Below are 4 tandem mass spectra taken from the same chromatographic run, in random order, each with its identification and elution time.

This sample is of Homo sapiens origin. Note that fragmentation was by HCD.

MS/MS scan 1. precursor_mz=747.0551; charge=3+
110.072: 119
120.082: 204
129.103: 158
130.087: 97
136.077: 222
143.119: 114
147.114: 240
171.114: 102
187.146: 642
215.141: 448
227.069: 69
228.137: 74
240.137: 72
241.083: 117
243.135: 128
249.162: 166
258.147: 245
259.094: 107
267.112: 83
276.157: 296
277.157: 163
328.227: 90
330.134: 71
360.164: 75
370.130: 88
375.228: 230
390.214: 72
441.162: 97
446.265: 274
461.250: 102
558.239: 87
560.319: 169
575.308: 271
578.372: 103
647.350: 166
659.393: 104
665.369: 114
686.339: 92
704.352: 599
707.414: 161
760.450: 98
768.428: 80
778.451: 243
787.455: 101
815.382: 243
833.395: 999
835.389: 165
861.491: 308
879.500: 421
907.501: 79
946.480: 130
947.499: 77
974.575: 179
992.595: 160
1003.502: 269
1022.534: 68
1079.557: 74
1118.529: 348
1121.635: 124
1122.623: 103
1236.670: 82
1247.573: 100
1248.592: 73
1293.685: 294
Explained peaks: y1 at 147.114, y2 at 276.157, y3 at 375.228, y4 at 446.265, y5 at 575.308, y6 at 704.352, y7 at 833.395, y8 at 946.480, y9 at 1003.502, y10 at 1118.529, y11 at 1247.573, b2 at 215.141, b3 at 328.227, b5 at 578.372, b6 at 707.414, b7 at 778.451, b8 at 879.500, b9 at 992.595, b10 at 1121.635, b12 at 1293.685, y1-H2O at 129.103, y1-NH3 at 130.087, y2-H2O at 258.147, y6-H2O at 686.339, y7-H2O at 815.382, b8-H2O at 861.491, b9-H2O at 974.575, a2 at 187.146, internal GL-CO at 143.119, internal GL at 171.114, internal EE-H2O at 241.083, internal LE at 243.135, internal EE at 259.094, internal HE at 267.112, internal EEA at 330.134, imm(H) at 110.072
Possible peptides:
  TLLIHEATLEDGLEEEAVEK [99%]
Elution time: 52.5 minutes

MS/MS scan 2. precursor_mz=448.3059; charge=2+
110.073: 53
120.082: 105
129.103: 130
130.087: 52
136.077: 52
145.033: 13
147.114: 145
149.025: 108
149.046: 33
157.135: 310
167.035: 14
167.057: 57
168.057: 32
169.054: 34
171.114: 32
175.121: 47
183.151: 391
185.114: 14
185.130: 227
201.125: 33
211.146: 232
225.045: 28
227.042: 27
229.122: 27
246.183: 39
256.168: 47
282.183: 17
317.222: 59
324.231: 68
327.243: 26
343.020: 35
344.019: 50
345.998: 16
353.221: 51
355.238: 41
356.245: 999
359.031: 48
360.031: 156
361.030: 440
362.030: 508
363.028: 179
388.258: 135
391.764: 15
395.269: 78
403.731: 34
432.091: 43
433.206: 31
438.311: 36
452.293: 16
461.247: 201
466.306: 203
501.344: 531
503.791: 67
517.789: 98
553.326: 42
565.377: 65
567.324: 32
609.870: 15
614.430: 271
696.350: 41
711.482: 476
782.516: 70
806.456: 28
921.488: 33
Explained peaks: y1 at 147.114, y2 at 246.183, y3 at 317.222, y4 at 388.258, y5 at 501.344, y6 at 614.430, y7 at 711.482, y7++ at 356.245, y8 at 782.516, y8++ at 391.764, b2 at 185.130, b3 at 282.183, b4 at 395.269, y1-H2O at 129.103, y1-NH3 at 130.087, a2 at 157.135, internal AV at 171.114, internal PI-CO at 183.151, internal PI at 211.146, internal IAA at 256.168, internal PII at 324.231, internal IAAV at 355.238, internal PIIAA at 466.306, internal PIIAAV at 565.377
Possible peptides:
  IAPIIAAVK [99%]
Elution time: 40.4 minutes

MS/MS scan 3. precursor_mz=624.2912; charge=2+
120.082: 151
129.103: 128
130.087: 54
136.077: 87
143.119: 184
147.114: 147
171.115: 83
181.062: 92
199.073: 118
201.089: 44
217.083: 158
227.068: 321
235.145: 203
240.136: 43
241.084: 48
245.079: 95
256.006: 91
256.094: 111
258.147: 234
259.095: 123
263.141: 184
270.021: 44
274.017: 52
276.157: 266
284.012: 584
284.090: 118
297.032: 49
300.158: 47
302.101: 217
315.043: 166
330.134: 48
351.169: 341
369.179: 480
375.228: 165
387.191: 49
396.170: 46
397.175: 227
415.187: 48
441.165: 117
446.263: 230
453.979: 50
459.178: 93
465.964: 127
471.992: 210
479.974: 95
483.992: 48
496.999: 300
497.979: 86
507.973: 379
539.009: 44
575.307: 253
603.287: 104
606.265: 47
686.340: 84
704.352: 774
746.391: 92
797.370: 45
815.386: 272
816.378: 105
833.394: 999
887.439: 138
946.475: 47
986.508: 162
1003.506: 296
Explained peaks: y1 at 147.114, y2 at 276.157, y3 at 375.228, y4 at 446.263, y5 at 575.307, y6 at 704.352, y7 at 833.394, y8 at 946.475, y9 at 1003.506, b2 at 245.079, b3 at 302.101, b4 at 415.187, y1-H2O at 129.103, y1-NH3 at 130.087, y2-H2O at 258.147, y6-H2O at 686.340, y7-H2O at 815.386, b2-H2O at 227.068, b3-H2O at 284.090, b4-H2O at 397.175, a2 at 217.083, a4 at 387.191, internal GL-CO at 143.119, internal GL at 171.115, internal EA at 201.089, internal EE-H2O at 241.084, internal EE at 259.095, internal GLE at 300.158, internal EEA at 330.134, internal EEEA at 459.178
Possible peptides:
  EDGLEEEAVEK [99%]
Elution time: 28.4 minutes

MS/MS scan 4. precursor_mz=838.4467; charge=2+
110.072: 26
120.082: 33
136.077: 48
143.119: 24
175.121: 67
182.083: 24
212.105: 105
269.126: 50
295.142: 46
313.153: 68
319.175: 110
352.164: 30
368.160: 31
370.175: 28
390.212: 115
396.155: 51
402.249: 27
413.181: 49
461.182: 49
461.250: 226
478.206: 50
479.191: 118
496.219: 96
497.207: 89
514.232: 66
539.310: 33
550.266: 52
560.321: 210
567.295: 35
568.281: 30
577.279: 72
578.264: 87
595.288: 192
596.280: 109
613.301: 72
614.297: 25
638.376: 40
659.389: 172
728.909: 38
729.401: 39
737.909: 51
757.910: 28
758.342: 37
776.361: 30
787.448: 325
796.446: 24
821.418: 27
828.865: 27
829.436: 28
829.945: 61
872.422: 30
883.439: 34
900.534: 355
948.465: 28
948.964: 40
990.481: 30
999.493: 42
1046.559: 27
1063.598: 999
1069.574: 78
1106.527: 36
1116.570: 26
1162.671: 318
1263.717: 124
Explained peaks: y1 at 175.121, y3 at 319.175, y4 at 390.212, y5 at 461.250, y6 at 560.321, y7 at 659.389, y8 at 787.448, y9 at 900.534, y10 at 1063.598, y11 at 1162.671, y12 at 1263.717, y14++ at 737.909, b5 at 413.181, b6 at 514.232, b7 at 613.301, b8 at 776.361, b11 at 1116.570, y14-H2O++ at 728.909, y14-NH3++ at 729.401, y15-NH3++ at 757.910, b5-NH3 at 396.155, b6-H2O at 496.219, b6-NH3 at 497.207, b7-H2O at 595.288, b9-NH3 at 872.422, b10-H2O at 999.493, precursor-H2O++ at 829.436, internal PN at 212.105, internal GPN at 269.126, internal PNT-H2O at 295.142, internal PNT at 313.153, internal GPNT at 370.175, imm(Y) at 136.077
Possible peptides:
  SGGPNTVYLQVVAAGSR [99%]
Elution time: 44.6 minutes